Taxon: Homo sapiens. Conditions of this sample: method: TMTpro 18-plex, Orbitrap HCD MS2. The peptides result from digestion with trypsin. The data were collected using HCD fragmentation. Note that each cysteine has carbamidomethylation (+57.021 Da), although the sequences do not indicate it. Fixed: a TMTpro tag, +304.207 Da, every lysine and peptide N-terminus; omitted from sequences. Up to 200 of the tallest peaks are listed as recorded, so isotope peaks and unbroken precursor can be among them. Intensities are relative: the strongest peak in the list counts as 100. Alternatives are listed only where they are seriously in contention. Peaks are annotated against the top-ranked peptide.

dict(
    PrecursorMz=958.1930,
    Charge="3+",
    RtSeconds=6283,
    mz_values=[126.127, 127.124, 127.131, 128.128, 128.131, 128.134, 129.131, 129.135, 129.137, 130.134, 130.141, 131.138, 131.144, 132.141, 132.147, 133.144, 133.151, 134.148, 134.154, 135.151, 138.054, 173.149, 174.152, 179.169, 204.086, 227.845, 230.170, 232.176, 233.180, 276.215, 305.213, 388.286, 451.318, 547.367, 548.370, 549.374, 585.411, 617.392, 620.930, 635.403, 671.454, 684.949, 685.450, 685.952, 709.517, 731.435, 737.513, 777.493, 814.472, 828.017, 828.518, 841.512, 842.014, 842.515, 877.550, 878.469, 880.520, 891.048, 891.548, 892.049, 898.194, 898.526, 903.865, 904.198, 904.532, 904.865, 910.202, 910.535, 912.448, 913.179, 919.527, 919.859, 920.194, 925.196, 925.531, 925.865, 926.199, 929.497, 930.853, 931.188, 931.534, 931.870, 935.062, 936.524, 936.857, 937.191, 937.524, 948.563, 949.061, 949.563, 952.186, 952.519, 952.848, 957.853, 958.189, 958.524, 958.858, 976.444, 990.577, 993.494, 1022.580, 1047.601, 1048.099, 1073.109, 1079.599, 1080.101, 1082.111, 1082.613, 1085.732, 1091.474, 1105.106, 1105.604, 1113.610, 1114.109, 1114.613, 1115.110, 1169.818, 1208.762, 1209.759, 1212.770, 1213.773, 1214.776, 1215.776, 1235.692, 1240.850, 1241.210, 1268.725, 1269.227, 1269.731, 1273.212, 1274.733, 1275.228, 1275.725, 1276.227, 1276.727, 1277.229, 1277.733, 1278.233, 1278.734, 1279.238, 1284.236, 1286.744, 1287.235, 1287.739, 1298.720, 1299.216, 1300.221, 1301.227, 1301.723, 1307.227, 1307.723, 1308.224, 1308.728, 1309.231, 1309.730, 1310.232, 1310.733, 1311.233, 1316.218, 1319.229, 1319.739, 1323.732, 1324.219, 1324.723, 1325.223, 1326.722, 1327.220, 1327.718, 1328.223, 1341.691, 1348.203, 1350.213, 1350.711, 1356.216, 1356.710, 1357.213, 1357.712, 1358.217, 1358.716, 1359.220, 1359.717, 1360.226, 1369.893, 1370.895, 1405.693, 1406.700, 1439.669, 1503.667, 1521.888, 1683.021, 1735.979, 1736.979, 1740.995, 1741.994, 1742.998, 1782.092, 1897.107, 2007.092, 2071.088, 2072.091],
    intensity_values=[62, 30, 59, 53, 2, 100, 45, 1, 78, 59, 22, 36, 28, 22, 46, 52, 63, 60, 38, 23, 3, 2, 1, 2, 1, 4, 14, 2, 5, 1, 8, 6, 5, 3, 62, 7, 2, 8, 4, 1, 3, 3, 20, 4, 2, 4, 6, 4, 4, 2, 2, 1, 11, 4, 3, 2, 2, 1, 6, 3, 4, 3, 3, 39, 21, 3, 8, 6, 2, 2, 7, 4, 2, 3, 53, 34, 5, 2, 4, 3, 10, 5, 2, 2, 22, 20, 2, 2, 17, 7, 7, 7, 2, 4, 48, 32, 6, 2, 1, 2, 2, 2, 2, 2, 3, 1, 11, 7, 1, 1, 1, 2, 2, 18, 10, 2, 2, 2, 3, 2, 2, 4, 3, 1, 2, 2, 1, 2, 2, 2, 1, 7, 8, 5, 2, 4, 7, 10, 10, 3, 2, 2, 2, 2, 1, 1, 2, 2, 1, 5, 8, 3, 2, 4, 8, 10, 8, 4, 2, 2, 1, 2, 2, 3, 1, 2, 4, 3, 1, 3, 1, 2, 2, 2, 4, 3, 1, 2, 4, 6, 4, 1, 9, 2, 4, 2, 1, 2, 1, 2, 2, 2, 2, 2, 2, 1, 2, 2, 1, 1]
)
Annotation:
451.318  y1
548.370  y2
976.444  y5
1091.474  y6
1503.667  y10
737.513  b1
1169.818  b2
585.411  b2++
1240.850  b3
620.930  b3++
1369.893  b4
685.450  b4++
777.493  b6++
1683.021  b7
842.014  b7++
1782.092  b8
891.548  b8++
1897.107  b9
949.061  b9++
1022.580  b10++
1079.599  b11++
617.392  y3-H3PO4
731.435  y4-H3PO4
878.469  y5-H3PO4
912.448  y5-CH4SO
993.494  y6-H3PO4
1405.693  y10-H3PO4
1439.669  y10-CH4SO
1114.109  b12-H3PO4++
709.517  a1
925.531  prec-H3PO4+++
936.857  prec-CH4SO+++
952.186  prec-H2O+++
958.189  prec+++
305.213  tag ion
126.127  tag reporter
127.124  tag reporter
127.131  tag reporter
128.128  tag reporter
128.131  tag reporter
128.134  tag reporter
129.131  tag reporter
129.135  tag reporter
129.137  tag reporter
130.134  tag reporter
130.141  tag reporter
131.138  tag reporter
131.144  tag reporter
132.141  tag reporter
132.147  tag reporter
133.144  tag reporter
133.151  tag reporter
134.148  tag reporter
134.154  tag reporter
135.151  tag reporter
549.374  y2 isotope
685.952  b4++ isotope
842.515  b7++ isotope
892.049  b8++ isotope
925.865  prec-H3PO4+++ isotope
926.199  prec-H3PO4+++ 2nd isotope
937.191  prec-CH4SO+++ isotope
937.524  prec-CH4SO+++ 2nd isotope
949.563  b9++ isotope
952.519  prec-H2O+++ isotope
952.848  prec-H2O+++ 2nd isotope
958.524  prec+++ isotope
958.858  prec+++ 2nd isotope
1080.101  b11++ isotope
1114.613  b12-H3PO4++ isotope
1115.110  b12-H3PO4++ 2nd isotope
1370.895  b4 isotope
1406.700  y10-H3PO4 isotope
Peptide: KKAEPSEVDM[+15.9949]NS[+79.9663]PK (99%)
Modifications: oxidation on M10 and phosphorylation on S12; Molecular formula: C97[13C]28H211N22[15N]8O40PS; Calculated monoisotopic mass: 2871.5559 Da; Backbone bonds with an ion: 12 of 13; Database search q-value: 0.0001; Protein: Nucleolar RNA helicase 2 (DDX21, Q9NR30); Protein's organism: Homo sapiens